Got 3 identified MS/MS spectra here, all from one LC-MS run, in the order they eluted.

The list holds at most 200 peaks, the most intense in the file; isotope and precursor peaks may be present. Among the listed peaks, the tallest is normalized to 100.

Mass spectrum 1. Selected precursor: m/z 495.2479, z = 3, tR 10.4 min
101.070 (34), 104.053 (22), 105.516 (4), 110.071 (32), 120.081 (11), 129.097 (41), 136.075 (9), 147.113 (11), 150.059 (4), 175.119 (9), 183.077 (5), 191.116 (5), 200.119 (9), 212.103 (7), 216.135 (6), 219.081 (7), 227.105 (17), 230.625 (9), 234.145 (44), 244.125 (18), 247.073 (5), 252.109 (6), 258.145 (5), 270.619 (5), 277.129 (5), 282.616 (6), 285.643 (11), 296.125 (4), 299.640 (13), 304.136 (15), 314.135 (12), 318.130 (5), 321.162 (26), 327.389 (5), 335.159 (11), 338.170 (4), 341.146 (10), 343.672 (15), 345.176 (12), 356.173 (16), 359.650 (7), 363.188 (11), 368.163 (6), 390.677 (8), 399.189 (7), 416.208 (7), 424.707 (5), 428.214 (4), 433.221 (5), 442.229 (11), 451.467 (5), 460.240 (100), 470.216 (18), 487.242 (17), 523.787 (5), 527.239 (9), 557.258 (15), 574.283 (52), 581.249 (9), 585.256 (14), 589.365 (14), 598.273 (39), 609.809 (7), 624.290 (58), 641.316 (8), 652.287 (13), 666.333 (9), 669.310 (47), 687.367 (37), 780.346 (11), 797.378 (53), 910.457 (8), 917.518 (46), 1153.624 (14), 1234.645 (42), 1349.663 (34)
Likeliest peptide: AFHNQAQINPESK, probability 99%
Molecular formula: C64H98N20O21
Share of listed intensity explained: 53%
Neutral mass: 1482.722 Da
Annotated peaks: 101.070 -> imm Q; 110.071 -> imm H; 120.081 -> imm F; 147.113 -> y1; 191.116 -> a2; 212.103 -> int NP; 216.135 -> y2-H2O; 227.105 -> int PE; 230.625 -> y4^2; 234.145 -> y2; 252.109 -> int HN; 296.125 -> int PES-H2O; 299.640 -> b5^2; 314.135 -> int PES; 335.159 -> b6^2; 341.146 -> int NPE; 345.176 -> y3-H2O; 356.173 -> b3; 363.188 -> y3; 390.677 -> b7-NH3^2; 399.189 -> b7^2; 442.229 -> y4-H2O; 460.240 -> y4; 470.216 -> b4; 527.239 -> int FHNQ; 557.258 -> y5-NH3; 574.283 -> y5; 581.249 -> b5-NH3; 598.273 -> b5; 641.316 -> a6; 652.287 -> b6-NH3; 669.310 -> b6; 687.367 -> y6; 780.346 -> b7-NH3; 910.457 -> b8

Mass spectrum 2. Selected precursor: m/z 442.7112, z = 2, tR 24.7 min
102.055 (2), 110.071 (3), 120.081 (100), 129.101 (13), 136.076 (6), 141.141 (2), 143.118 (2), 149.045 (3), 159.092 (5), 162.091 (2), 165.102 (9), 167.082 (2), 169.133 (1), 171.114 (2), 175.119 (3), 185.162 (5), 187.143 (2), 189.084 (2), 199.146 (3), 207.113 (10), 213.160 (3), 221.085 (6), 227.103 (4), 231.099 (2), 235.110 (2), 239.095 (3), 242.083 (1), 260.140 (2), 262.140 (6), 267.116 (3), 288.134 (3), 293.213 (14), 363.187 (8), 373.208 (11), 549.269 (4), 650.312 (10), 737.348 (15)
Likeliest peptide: FSTWTDK, probability 99%
Molecular formula: C41H57N9O13
Share of listed intensity explained: 65%
Neutral mass: 883.408 Da
Annotated peaks: 120.081 -> imm F; 129.101 -> y1-H2O; 159.092 -> imm W; 207.113 -> a2; 235.110 -> b2; 260.140 -> int TW-CO; 262.140 -> y2; 288.134 -> int TW; 363.187 -> y3; 549.269 -> y4; 650.312 -> y5; 737.348 -> y6

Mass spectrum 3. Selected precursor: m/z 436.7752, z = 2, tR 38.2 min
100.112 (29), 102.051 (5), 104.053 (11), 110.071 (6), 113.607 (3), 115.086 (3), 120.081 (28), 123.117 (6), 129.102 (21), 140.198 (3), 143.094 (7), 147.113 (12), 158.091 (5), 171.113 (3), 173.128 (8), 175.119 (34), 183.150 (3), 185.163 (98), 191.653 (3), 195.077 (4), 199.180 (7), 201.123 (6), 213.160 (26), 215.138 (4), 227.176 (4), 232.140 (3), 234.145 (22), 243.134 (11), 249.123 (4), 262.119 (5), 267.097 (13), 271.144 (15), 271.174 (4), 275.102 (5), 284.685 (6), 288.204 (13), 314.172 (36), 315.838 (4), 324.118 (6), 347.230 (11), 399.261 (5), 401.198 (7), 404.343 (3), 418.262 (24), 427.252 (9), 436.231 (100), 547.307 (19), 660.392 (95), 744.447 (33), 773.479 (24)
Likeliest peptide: VILEALSK, probability 99%
Molecular formula: C40H73N9O12
Share of listed intensity explained: 53%
Neutral mass: 871.536 Da
Annotated peaks: 129.102 -> y1-H2O; 147.113 -> y1; 185.163 -> a2; 199.180 -> int IL-CO; 201.123 -> y4-NH3^2; 213.160 -> b2; 215.138 -> int LE-CO; 227.176 -> int IL; 234.145 -> y2; 243.134 -> int LE; 314.172 -> int LEA; 347.230 -> y3; 418.262 -> y4; 427.252 -> int ILEA; 547.307 -> y5; 660.392 -> y6; 773.479 -> y7

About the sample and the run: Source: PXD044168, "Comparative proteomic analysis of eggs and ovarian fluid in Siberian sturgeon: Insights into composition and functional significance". The origin of the sample is Acipenser baerii. Proteins were subjected to digestion with trypsin. Recorded on Orbitrap Exploris 480.